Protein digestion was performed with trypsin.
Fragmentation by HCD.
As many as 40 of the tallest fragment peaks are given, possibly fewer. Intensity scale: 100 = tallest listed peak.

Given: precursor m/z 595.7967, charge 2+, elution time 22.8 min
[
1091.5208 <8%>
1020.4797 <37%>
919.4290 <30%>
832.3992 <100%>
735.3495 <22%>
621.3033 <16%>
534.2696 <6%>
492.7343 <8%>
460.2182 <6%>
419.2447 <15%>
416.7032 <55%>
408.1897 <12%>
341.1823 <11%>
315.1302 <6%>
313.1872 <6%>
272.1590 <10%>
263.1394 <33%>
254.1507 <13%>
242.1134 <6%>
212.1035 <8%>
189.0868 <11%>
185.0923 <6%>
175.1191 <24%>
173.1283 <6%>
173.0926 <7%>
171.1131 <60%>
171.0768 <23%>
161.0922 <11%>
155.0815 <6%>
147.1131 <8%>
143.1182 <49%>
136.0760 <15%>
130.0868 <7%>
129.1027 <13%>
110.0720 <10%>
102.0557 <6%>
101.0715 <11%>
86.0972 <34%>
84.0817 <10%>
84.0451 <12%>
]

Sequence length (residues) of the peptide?
Peptide length = 11 residues.

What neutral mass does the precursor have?
In daltons, 1189.579, from (m/z − 1.00728) × 2.

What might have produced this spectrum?
VATSPNSDMLR (high, 99%)

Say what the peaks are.
86.10	immonium L/I
143.12	a2
155.08	internal-AT-H2O
161.09	internal-TS-CO
171.08	internal-TS-H2O
171.11	b2
173.09	internal-AT
175.12	y1
185.09	internal-SP
189.09	internal-TS
212.10	internal-PN
254.15	b3-H2O
272.16	b3
341.18	b4-H2O
408.19	y7-NH3^2
416.70	y7^2
419.24	y3
460.22	y8^2
534.27	y4
621.30	y5
735.35	y6
832.40	y7
919.43	y8
1020.48	y9
1091.52	y10

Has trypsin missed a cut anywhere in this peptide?
None.

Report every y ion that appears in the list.
y1, y3, y4, y5, y6, y7, y8, y9 and y10.